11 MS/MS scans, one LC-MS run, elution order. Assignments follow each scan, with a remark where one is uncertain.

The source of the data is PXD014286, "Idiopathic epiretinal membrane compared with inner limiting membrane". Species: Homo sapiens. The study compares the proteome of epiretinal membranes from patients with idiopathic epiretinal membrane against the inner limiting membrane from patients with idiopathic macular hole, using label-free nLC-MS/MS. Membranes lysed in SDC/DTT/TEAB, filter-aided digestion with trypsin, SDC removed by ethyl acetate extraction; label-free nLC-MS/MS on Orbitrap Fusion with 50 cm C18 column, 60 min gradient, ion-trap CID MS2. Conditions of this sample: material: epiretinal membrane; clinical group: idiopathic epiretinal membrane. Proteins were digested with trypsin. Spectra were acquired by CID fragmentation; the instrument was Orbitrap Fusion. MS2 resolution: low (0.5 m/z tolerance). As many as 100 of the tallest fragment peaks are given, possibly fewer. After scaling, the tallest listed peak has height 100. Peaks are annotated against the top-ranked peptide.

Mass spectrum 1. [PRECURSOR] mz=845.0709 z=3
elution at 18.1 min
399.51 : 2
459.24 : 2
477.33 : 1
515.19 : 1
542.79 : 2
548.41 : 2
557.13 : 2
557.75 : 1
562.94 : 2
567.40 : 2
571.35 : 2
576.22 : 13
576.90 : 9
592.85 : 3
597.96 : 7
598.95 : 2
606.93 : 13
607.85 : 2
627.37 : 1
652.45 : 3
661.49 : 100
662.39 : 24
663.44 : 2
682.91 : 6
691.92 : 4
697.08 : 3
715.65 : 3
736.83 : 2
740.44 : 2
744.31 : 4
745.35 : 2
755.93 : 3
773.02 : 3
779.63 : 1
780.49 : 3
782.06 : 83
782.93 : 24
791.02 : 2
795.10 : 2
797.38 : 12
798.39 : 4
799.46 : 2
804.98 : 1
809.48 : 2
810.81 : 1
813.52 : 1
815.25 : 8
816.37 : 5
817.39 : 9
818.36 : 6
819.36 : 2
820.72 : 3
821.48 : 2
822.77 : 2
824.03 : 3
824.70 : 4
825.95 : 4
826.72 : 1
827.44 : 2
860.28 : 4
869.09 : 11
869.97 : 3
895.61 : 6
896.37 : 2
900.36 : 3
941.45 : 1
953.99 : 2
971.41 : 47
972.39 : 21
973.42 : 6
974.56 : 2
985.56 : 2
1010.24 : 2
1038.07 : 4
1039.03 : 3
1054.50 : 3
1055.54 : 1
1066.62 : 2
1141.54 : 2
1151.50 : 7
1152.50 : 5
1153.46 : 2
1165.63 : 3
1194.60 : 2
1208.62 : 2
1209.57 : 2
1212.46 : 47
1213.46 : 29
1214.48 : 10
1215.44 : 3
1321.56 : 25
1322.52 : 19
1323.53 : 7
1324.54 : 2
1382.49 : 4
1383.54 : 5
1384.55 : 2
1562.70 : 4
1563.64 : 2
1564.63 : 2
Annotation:
| m/z | ion |
|---|---|
| 661.49 | y15^2 |
| 782.06 | y18^2 |
| 971.41 | b11 |
| 1212.46 | b14 |
| 1213.46 | b14+i |
| 1321.56 | y15 |
| 972.39 | b11+i |
| 1322.52 | y15+i |
| 606.93 | b14^2 |
| 576.22 | y13^2 |
| 797.38 | y9 |
| 869.09 | b20^2 |
| 817.39 | y19^2 |
| 815.25 | a9 |
| 1151.50 | y13 |
| 895.61 | y21^2 |
| 1152.50 | y13+i |
| 691.92 | b16^2 |
| 744.31 | b8 |
| 798.39 | y9+i |
| 1562.70 | y18 |
| 1382.49 | b16 |
| 1038.07 | b24^2 |
| 900.36 | b10 |
| 1165.63 | b27^2 |
| 1054.50 | y12 |
| 571.35 | b13^2 |
| 1563.64 | y18+i |
| 745.35 | b8+i |
| 542.79 | b12^2 |
| 1055.54 | y12+i |
Best candidate: GDRGETGAVGAP[+15.9949]GAP[+15.9949]GPP[+15.9949]GSP[+15.9949]GPAGPTGK
Estimated confidence: moderate, 75%
Alternative assignments: anything else (very weak, 25%)
Measured neutral mass: 2532.191 Da

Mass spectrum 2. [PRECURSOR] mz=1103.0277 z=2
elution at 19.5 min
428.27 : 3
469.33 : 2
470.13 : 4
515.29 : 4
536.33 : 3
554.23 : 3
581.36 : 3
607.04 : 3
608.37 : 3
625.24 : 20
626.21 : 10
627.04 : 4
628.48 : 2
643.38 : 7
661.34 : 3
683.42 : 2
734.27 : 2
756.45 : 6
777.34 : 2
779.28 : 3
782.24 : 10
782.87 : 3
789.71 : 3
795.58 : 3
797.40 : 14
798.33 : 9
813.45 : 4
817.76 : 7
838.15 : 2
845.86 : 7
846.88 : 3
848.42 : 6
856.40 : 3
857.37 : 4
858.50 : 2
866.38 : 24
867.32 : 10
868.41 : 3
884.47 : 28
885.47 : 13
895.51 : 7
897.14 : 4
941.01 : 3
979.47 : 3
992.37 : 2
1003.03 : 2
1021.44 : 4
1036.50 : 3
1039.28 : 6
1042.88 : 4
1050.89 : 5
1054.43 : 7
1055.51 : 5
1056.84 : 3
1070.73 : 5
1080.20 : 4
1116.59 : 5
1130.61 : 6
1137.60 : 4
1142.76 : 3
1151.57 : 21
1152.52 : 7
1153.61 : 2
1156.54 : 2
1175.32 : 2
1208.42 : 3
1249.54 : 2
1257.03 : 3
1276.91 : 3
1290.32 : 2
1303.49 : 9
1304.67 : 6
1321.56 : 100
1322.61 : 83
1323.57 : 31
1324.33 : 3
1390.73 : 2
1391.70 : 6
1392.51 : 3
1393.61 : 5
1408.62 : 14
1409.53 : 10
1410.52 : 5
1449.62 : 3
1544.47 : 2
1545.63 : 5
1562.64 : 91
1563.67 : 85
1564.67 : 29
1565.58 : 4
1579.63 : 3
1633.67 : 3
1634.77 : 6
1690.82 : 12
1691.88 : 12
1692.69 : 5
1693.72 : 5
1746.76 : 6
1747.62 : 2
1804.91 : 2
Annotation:
| m/z | ion |
|---|---|
| 1321.56 | y15 or b16 |
| 1562.64 | y18 |
| 1563.67 | y18+i |
| 884.47 | y10 or b11 |
| 866.38 | b11-18 or y10-18 |
| 1151.57 | y13 or b14 |
| 625.24 | b8-18 |
| 797.40 | y9 |
| 1408.62 | b17 |
| 1690.82 | y20 |
| 1691.88 | y20+i |
| 626.21 | b8-18+i |
| 782.24 | y18^2 |
| 1409.53 | b17+i |
| 1303.49 | b16-18 |
| 798.33 | y9+i |
| 845.86 | y20^2 |
| 643.38 | b8 |
| 756.45 | b9 |
| 1746.76 | b21 |
| 515.29 | b6 |
| 813.45 | b10 |
| 856.40 | a11 |
| 1449.62 | y17 |
| 554.23 | b7-18 |
| 979.47 | b12-18 |
| 1747.62 | b21+i |
Best candidate: GETGAVGAP[+15.9949]GAP[+15.9949]GPP[+15.9949]GSP[+15.9949]GPAGPTGK
Estimated confidence: weak, 55%
Alternative assignments: GETGAVGAP[+15.9949]GAP[+15.9949]GP[+15.9949]PGSP[+15.9949]GPAGPTGK (very weak, 20%); anything else (very weak, 25%)
Measured neutral mass: 2204.041 Da

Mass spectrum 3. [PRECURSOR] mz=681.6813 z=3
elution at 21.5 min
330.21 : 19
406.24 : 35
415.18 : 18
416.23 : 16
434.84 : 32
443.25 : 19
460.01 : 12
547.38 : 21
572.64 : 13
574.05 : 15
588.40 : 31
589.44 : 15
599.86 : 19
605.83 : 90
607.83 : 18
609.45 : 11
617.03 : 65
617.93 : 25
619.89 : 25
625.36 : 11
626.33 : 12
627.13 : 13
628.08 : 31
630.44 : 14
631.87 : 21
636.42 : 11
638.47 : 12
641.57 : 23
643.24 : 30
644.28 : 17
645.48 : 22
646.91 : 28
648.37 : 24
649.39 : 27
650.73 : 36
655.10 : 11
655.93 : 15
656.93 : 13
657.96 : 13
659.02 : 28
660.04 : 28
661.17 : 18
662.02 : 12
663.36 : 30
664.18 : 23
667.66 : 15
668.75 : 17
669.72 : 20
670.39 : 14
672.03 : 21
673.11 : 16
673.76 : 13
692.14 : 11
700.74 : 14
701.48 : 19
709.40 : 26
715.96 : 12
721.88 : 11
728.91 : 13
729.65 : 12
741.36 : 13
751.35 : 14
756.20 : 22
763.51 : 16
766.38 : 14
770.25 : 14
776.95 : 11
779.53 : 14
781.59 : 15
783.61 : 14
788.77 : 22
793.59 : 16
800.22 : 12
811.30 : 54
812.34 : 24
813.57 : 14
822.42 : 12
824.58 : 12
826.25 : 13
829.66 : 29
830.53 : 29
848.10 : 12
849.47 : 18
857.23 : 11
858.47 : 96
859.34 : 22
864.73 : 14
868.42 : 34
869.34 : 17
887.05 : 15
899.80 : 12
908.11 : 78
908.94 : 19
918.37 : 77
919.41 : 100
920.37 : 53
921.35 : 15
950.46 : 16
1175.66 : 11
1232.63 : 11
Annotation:
| m/z | ion |
|---|---|
| 858.47 | y18^2 |
| 605.83 | y19^3 |
| 908.11 | y19^2 |
| 617.03 | b13^2 |
| 811.30 | y8 |
| 406.24 | y8^2 |
| 868.42 | y9 |
| 434.84 | y9^2 |
| 588.40 | b12^2 |
| 643.24 | y6 |
| 812.34 | y8+i |
| 547.38 | y11^2 |
| 869.34 | y9+i |
| 950.46 | b10 |
| 781.59 | y16^2 |
| 700.74 | b15^2 |
| 729.65 | b16^2 |
| 1232.63 | b13 |
| 1175.66 | b12 |
Best candidate: DIVGPKGP[+15.9949]P[+15.9949]GPQGPAGEQGPR
Estimated confidence: weak, 55%
Alternative assignments: DIVGP[+15.9949]KGPP[+15.9949]GPQGPAGEQGPR (very weak, 15%); anything else (very weak, 30%)
Measured neutral mass: 2042.022 Da

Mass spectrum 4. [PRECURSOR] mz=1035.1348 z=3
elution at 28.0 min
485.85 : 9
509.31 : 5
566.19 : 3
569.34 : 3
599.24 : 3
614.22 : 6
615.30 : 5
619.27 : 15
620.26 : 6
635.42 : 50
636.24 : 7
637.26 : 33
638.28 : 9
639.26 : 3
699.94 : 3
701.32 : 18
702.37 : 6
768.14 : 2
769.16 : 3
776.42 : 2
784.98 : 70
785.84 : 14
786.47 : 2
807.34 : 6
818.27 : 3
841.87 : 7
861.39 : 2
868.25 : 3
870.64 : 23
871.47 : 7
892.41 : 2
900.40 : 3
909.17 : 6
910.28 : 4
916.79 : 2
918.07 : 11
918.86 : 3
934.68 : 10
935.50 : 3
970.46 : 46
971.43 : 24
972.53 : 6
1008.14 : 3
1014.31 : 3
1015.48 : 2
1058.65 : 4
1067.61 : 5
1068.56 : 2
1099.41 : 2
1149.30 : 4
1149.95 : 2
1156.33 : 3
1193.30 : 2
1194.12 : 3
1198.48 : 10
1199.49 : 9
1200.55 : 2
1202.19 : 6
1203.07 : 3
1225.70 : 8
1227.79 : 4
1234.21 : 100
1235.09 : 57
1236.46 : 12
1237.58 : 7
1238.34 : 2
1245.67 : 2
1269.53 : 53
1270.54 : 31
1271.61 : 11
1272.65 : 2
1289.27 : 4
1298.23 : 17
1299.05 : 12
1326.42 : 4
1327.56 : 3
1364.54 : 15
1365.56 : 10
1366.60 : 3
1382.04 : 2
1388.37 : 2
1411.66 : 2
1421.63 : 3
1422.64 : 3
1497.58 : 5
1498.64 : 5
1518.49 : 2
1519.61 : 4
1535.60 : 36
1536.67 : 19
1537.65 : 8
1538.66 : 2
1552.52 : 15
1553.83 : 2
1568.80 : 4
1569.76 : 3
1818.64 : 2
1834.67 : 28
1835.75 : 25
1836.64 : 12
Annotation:
| m/z | ion |
|---|---|
| 1234.21 | y25^2 |
| 784.98 | y16^2 |
| 1269.53 | y13 |
| 635.42 | y13^2 |
| 970.46 | y10 |
| 1535.60 | b17 |
| 637.26 | b8 |
| 1270.54 | y13+i |
| 1834.67 | b20 |
| 1835.75 | b20+i |
| 971.43 | y10+i |
| 870.64 | y18^2 |
| 1536.67 | b17+i |
| 701.32 | y7 |
| 1298.23 | y27^2 |
| 619.27 | b8-18 |
| 1364.54 | b15 |
| 1236.46 | b14 |
| 918.07 | b20^2 |
| 934.68 | y19^2 |
| 1365.56 | b15+i |
| 638.28 | b8+i |
| 485.85 | y10^2 |
| 841.87 | y17^2 |
| 1237.58 | b14+i |
| 620.26 | b8-18+i |
| 614.22 | y6 |
| 807.34 | b10 |
| 509.31 | b6 |
| 1014.31 | b12-18 |
| 566.19 | b7 |
| 1421.63 | b16 |
| 1245.67 | b27^2 |
| 1015.48 | b12-18+i |
| 1099.41 | y11 |
Best candidate: GP[+15.9949]P[+15.9949]GPAGAP[+15.9949]GPQGFQGNP[+15.9949]GEP[+15.9949]GEP[+15.9949]GVSGPMGPR
Estimated confidence: weak, 45%
Alternative assignments: GPP[+15.9949]GP[+15.9949]AGAP[+15.9949]GPQGFQGNP[+15.9949]GEP[+15.9949]GEP[+15.9949]GVSGPMGPR (very weak, 25%); anything else (very weak, 30%)
Measured neutral mass: 3102.383 Da

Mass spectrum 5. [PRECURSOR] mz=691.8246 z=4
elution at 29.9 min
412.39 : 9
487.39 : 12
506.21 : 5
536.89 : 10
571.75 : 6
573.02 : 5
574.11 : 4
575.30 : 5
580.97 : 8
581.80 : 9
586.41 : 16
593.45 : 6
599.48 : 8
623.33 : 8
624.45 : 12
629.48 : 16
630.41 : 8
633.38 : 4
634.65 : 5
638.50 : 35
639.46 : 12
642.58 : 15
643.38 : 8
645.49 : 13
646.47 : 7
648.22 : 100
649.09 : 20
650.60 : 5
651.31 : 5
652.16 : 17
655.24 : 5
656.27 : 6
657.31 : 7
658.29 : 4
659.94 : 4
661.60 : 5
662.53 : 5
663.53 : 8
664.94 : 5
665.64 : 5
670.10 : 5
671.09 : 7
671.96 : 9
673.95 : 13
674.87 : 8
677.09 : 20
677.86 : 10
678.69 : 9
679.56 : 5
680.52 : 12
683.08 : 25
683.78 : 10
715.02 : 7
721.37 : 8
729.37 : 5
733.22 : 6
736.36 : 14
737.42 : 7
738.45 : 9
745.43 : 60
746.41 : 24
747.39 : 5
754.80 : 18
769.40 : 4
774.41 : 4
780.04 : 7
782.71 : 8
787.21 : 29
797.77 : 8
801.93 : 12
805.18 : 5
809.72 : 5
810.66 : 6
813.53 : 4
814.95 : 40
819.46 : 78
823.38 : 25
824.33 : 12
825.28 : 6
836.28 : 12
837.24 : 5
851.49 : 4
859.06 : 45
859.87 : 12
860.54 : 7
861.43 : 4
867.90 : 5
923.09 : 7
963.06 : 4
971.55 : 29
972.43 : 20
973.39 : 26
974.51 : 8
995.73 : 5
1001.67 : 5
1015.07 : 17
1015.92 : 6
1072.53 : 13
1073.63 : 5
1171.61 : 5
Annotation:
| m/z | ion |
|---|---|
| 648.22 | y5 |
| 745.43 | y12^2 |
| 859.06 | y14^2 |
| 638.50 | b12^2 |
| 971.55 | y16^2 |
| 823.38 | b8 |
| 649.09 | y5+i |
| 1015.07 | y17^2 |
| 629.48 | b12-18^2 |
| 736.36 | b7 |
| 645.49 | y10^2 |
| 824.33 | b8+i |
| 801.93 | y13^2 |
| 738.45 | b14^2 |
| 412.39 | b8^2 |
| 581.80 | b11^2 |
| 623.33 | b6 |
| 923.09 | y15^2 |
| 737.42 | b7+i |
| 506.21 | b5-18 |
Best candidate: GHMTPVLSPQNLLSC[+57.0215]DTHQQQGC[+57.0215]R
Estimated confidence: very strong, 99%
Share of listed intensity explained: 36%
Measured neutral mass: 2763.269 Da

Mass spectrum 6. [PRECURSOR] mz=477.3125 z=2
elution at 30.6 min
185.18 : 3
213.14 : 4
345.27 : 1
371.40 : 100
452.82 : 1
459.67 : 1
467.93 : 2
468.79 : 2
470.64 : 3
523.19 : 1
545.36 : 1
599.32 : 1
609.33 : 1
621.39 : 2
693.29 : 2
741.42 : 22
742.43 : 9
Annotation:
| m/z | ion |
|---|---|
| 371.40 | y7^2 |
| 741.42 | y7 |
| 742.43 | y7+i |
| 213.14 | b2 |
| 185.18 | a2 |
Best candidate: LVPVVTGIR
Estimated confidence: moderate, 70%
Alternative assignments: anything else (very weak, 30%)
Measured neutral mass: 952.610 Da

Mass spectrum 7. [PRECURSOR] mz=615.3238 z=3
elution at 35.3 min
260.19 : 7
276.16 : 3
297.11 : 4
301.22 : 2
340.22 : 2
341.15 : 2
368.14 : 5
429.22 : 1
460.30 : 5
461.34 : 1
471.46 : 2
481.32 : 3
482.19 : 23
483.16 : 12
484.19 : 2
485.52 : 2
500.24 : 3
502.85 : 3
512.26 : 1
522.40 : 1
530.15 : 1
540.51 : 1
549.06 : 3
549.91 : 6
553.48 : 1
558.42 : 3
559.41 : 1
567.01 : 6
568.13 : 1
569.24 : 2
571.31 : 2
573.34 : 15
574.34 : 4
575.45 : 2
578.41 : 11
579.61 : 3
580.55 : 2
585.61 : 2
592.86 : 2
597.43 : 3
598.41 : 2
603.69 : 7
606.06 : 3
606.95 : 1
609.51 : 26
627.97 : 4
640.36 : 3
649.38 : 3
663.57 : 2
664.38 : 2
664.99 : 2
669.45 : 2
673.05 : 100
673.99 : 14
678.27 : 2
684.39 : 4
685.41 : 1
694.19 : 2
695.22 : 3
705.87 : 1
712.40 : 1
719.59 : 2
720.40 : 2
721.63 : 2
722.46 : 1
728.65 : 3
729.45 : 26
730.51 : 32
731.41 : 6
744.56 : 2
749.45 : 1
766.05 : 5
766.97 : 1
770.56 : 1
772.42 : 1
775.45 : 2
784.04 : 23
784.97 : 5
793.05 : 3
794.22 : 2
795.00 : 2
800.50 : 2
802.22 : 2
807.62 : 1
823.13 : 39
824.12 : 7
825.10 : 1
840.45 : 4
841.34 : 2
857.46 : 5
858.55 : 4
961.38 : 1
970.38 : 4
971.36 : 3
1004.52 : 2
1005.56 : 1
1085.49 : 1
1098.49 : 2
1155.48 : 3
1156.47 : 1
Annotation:
| m/z | ion |
|---|---|
| 673.05 | y12^2 |
| 823.13 | y16^2 |
| 730.51 | y13^2 |
| 609.51 | prec-18^3 |
| 729.45 | y7 |
| 482.19 | b6-18 |
| 784.04 | b16-18^2 |
| 573.34 | y5 |
| 260.19 | y2 |
| 766.05 | y14^2 |
| 368.14 | b5-17 |
| 460.30 | y4 |
| 857.46 | y8 |
| 970.38 | b10-17 |
| 574.34 | y5+i |
| 297.11 | b4-17 |
| 502.85 | y9^2 |
| 695.22 | b8-17 |
| 793.05 | b16^2 |
| 1155.48 | b12-17 |
| 971.36 | b10-17+i |
| 500.24 | b6 |
| 1004.52 | y9 |
| 1005.56 | y9+i |
| 461.34 | y4+i |
| 1156.47 | b12-17+i |
Best candidate: QAGGADPDKFQGVIAELK
Estimated confidence: very strong, 99%
Share of listed intensity explained: 63%
Measured neutral mass: 1842.950 Da

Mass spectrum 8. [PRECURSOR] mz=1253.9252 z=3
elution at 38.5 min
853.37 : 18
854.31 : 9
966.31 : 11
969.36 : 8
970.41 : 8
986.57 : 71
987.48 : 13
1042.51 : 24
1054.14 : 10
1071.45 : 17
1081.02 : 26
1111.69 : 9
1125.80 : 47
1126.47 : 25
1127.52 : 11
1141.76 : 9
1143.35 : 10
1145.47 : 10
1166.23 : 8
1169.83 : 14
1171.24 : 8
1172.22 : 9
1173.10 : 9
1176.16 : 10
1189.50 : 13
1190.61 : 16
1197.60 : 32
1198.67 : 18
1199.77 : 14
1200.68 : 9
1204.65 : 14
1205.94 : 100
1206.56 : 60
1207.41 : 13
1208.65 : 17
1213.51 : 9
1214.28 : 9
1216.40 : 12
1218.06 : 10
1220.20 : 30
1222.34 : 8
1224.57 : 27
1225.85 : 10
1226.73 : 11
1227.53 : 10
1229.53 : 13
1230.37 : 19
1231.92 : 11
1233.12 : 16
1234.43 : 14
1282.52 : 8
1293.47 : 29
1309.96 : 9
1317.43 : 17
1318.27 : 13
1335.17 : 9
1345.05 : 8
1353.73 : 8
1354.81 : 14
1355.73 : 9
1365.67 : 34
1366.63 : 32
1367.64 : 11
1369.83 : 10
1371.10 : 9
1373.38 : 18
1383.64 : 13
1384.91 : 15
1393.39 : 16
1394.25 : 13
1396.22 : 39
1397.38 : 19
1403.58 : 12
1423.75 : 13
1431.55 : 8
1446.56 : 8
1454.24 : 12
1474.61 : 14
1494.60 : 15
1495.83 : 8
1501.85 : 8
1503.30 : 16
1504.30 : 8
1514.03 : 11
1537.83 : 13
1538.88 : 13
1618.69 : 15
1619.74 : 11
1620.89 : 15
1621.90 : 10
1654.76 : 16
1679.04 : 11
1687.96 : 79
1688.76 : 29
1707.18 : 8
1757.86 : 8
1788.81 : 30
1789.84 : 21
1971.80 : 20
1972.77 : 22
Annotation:
| m/z | ion |
|---|---|
| 1205.94 | y37^3 |
| 1687.96 | y34^2 |
| 986.57 | y19^2 |
| 1125.80 | y34^3 |
| 1396.22 | y28^2 |
| 1365.67 | y14 or b15 |
| 1197.60 | y12 |
| 1788.81 | b20 |
| 1224.57 | a14 |
| 1126.47 | y11 |
| 1972.77 | y19+i |
| 1789.84 | b20+i |
| 1971.80 | y19 |
| 1198.67 | y12+i |
| 853.37 | y9 |
| 1071.45 | y21^2 |
| 1654.76 | y16 |
| 1618.69 | b18 |
| 1494.60 | y15 |
| 1454.24 | b30^2 |
| 1127.52 | y11+i |
| 966.31 | y10 |
| 1619.74 | b18+i |
| 854.31 | y9+i |
| 1282.52 | b27^2 |
| 969.36 | b11 |
| 1757.86 | b37^2 |
Best candidate: GSP[+15.9949]GAP[+15.9949]GEAGRP[+15.9949]GLP[+15.9949]GPVGLP[+15.9949]GFC[+57.0215]EPAAC[+57.0215]LGASAYASAR
Estimated confidence: very weak, 30%
Alternative assignments: anything else (moderate, 70%)
Measured neutral mass: 3758.754 Da

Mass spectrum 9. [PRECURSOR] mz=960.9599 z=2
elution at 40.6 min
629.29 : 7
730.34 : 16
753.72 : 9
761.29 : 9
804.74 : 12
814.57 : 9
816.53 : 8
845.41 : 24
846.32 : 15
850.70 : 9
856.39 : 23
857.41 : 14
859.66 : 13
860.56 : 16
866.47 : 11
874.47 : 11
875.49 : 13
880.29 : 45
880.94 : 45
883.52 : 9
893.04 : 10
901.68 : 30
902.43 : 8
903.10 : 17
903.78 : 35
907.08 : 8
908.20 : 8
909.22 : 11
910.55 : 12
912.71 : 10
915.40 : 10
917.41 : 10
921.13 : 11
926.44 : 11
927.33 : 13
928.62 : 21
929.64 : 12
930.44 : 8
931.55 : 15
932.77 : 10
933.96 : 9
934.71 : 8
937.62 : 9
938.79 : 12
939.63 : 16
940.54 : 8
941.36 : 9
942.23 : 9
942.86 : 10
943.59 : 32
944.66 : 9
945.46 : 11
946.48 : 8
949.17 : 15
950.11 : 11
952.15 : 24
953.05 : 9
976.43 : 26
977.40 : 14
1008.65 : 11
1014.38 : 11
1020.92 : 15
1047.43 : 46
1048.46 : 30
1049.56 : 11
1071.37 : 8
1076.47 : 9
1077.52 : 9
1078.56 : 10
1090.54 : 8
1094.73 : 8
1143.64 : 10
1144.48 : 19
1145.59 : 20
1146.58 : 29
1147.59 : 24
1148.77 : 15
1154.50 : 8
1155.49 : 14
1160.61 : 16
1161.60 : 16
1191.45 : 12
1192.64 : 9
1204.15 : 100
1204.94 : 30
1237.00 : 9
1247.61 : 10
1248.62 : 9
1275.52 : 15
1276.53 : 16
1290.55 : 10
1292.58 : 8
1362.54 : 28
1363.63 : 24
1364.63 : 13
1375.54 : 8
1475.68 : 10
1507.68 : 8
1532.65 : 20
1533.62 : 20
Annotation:
| m/z | ion |
|---|---|
| 1047.43 | y10 |
| 1048.46 | y10+i |
| 1362.54 | y13 |
| 976.43 | y9 |
| 845.41 | y8 |
| 952.15 | prec-18^2 |
| 1363.63 | y13+i |
| 856.39 | b9-18 |
| 1532.65 | y15 |
| 1533.62 | y15+i |
| 1160.61 | y11 |
| 730.34 | y7 |
| 846.32 | y8+i |
| 1275.52 | y12 |
| 977.40 | y9+i |
| 857.41 | b9-18+i |
| 1191.45 | b12 |
| 945.46 | b10 |
| 874.47 | b9 |
| 1475.68 | y14 |
| 1076.47 | b11 |
| 1192.64 | b12+i |
| 761.29 | b8 |
| 946.48 | b10+i |
| 1292.58 | b13 |
| 1375.54 | b14-18 |
| 816.53 | y16^2 |
| 629.29 | y6 |
Best candidate: MASVGLSDIAMDTTVTHAT
Estimated confidence: very strong, 99%
Share of listed intensity explained: 30%
Measured neutral mass: 1919.905 Da

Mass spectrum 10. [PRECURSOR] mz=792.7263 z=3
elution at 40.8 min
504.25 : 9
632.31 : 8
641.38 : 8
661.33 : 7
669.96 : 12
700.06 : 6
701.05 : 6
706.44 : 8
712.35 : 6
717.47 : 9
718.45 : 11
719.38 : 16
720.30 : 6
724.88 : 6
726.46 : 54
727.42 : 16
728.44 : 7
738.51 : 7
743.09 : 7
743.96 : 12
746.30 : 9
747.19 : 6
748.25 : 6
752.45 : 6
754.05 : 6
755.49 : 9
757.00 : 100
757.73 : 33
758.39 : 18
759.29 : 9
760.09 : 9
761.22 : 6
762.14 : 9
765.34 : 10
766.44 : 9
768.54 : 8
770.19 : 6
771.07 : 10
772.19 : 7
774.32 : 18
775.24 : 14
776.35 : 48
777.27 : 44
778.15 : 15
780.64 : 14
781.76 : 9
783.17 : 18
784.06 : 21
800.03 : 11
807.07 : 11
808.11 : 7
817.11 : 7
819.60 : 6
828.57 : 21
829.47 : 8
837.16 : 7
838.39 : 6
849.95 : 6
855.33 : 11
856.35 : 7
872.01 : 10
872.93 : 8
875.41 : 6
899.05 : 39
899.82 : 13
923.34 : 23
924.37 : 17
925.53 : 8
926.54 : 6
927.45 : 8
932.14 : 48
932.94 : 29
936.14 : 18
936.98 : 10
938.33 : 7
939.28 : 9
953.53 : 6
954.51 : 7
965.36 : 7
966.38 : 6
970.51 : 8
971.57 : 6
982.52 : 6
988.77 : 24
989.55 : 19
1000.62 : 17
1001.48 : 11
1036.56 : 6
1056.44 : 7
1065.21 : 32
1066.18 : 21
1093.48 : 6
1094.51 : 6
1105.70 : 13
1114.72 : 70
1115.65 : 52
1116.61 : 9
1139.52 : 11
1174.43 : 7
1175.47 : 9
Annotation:
| m/z | ion |
|---|---|
| 1114.72 | b20^2 |
| 726.46 | b13^2 |
| 776.35 | y7 |
| 1065.21 | b19^2 |
| 923.34 | y8 |
| 758.39 | y7-18 |
| 936.14 | b17^2 |
| 1000.62 | b18^2 |
| 924.37 | y8+i |
| 719.38 | y6 |
| 669.96 | b12^2 |
| 800.03 | b14^2 |
| 872.01 | b16^2 |
| 759.29 | y7-18+i |
| 504.25 | y4 |
| 641.38 | b11^2 |
| 632.31 | y5 |
| 1036.56 | y9 |
| 1093.48 | y10 |
| 875.41 | b8-17 |
Best candidate: YSDRPTTAFELGLFGSQEEVK picked at isotope +2
Estimated confidence: very strong, 99%
Share of listed intensity explained: 28%
Measured neutral mass: 2375.157 Da (M+2 peak)

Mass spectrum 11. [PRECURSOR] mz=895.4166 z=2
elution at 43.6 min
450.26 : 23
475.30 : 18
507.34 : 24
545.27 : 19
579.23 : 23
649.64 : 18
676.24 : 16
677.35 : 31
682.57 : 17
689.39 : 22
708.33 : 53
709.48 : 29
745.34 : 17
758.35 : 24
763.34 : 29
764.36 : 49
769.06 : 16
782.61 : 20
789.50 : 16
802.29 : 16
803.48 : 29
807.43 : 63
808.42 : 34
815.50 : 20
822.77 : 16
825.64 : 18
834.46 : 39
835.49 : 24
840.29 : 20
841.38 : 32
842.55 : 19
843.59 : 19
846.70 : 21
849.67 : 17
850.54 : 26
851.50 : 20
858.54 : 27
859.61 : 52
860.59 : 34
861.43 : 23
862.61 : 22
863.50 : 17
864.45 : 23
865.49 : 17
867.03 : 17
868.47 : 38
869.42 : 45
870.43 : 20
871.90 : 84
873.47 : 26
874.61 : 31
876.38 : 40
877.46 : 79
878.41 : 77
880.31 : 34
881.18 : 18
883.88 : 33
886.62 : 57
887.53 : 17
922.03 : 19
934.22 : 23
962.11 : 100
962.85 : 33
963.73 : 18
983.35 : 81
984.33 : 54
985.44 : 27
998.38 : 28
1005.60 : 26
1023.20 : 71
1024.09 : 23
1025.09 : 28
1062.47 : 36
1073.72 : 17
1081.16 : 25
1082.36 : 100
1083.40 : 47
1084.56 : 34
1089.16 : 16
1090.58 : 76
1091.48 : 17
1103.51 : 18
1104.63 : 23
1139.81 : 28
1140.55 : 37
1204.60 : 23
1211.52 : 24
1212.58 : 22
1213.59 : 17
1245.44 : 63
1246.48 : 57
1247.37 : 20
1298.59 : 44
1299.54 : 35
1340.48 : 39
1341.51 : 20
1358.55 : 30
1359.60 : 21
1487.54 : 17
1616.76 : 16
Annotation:
| m/z | ion |
|---|---|
| 1082.36 | y8 |
| 983.35 | y7 |
| 1245.44 | y9 |
| 807.43 | b8 |
| 1246.48 | y9+i |
| 886.62 | prec-18^2 |
| 984.33 | y7+i |
| 708.33 | y5 or b7 |
| 1083.40 | y8+i |
| 1340.48 | b12 |
| 868.47 | y6 |
| 808.42 | b8+i |
| 1358.55 | y10 |
| 1211.52 | b11 |
| 450.26 | y3 |
| 579.23 | y4 |
| 1212.58 | b11+i |
| 1359.60 | y10+i |
| 545.27 | b6 |
| 867.03 | y14^2 |
| 1487.54 | b13 |
Best candidate: GGFVALYVDC[+57.0215]EEFQR
Estimated confidence: very strong, 99%
Share of listed intensity explained: 28%
Measured neutral mass: 1788.819 Da